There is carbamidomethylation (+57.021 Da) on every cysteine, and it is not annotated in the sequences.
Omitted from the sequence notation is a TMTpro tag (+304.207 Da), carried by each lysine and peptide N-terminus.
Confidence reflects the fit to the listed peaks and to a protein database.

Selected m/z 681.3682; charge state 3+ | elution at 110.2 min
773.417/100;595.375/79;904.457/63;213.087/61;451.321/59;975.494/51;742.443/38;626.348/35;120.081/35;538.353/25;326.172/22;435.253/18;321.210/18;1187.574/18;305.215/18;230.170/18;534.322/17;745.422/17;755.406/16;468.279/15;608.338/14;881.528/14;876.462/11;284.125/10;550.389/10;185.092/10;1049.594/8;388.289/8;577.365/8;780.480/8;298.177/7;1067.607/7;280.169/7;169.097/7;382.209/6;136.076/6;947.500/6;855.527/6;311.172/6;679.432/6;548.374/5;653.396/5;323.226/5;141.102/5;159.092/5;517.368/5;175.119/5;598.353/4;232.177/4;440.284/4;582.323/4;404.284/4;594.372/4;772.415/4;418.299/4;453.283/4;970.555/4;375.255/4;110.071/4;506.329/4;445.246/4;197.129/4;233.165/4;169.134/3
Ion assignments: 120.081 -> Imm-F; 136.076 -> Imm-Y; 141.102 -> internal-AP-CO; 169.097 -> internal-AP; 185.092 -> internal-PD-CO; 213.087 -> internal-PD; 284.125 -> internal-APD; 305.215 -> whole tag; 326.172 -> internal-PDL; 440.284 -> a1; 451.321 -> y1; 468.279 -> b1; 538.353 -> y2; 577.365 -> y3-H2O; 595.375 -> y3; 598.353 -> a3; 608.338 -> b3-H2O; 626.348 -> b3; 742.443 -> y4; 745.422 -> a4; 755.406 -> b4-H2O; 773.417 -> b4; 855.527 -> y5; 876.462 -> a5; 904.457 -> b5; 947.500 -> a6; 970.555 -> y6; 975.494 -> b6; 1049.594 -> y7-H2O; 1067.607 -> y7; 1187.574 -> b8
Likeliest peptide: YGTFMAPDLFGSK - almost certain, 99%
Mods: only the fixed ones; Formula: C83[13C]14H146N16[15N]4O25S; Calculated monoisotopic mass: 2041.0840 Da; Explained intensity: 77%; Protein match: Cytosolic phospholipase A2 (Pla2g4a, P47713); Location: 359-371; Taxon: Mus musculus; Residues whose order the peaks leave open: G2-T3

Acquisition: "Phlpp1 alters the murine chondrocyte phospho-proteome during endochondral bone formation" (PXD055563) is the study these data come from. Origin (species): Mus musculus. The sample: material: chondrocytes; extract: total protein (unenriched); fraction: 07. Peptides were generated by digestion with trypsin. Which instrument? Orbitrap Fusion Lumos.